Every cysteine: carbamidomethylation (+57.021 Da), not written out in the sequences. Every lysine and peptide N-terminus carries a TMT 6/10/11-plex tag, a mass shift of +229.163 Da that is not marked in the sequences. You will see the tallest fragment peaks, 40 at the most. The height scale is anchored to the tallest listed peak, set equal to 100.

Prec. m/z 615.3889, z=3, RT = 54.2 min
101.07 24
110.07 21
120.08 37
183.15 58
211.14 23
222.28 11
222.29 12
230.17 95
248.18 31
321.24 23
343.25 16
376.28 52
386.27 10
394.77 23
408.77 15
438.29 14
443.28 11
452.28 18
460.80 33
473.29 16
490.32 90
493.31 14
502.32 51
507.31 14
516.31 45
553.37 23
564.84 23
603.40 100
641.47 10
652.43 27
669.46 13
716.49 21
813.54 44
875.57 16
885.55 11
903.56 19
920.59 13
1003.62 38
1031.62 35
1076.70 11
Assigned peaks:
101.07  immonium Q
120.08  immonium F
183.15  internal PI-CO
211.14  internal PI
230.17  intact tag
376.28  y1
386.27  b1
408.77  b5++
443.28  b6-H2O++
452.28  b6++
473.29  y2-NH3
490.32  y2
507.31  b7-H2O++
516.31  b7++
553.37  b3-NH3
564.84  b8++
603.40  y3
641.47  a4
652.43  b4-NH3
669.46  b4
716.49  y4
813.54  y5
875.57  a6
885.55  b6-H2O
903.56  b6
1003.62  a7
1031.62  b7
Rank 1: RLAVFSQPIINK [confident]
Theoretical neutral mass: 1843.1449 Da
Error: -0.0 ppm
Intensity explained: 76%
Bond coverage: 9 of 11
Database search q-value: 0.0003

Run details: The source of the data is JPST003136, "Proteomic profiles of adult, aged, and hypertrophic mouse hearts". Biological source: Mus musculus. Experimental condition: strain: C57BL/6J; material: heart left ventricle. Digest: trypsin. MS instrument: Q Exactive | fragmentation: HCD.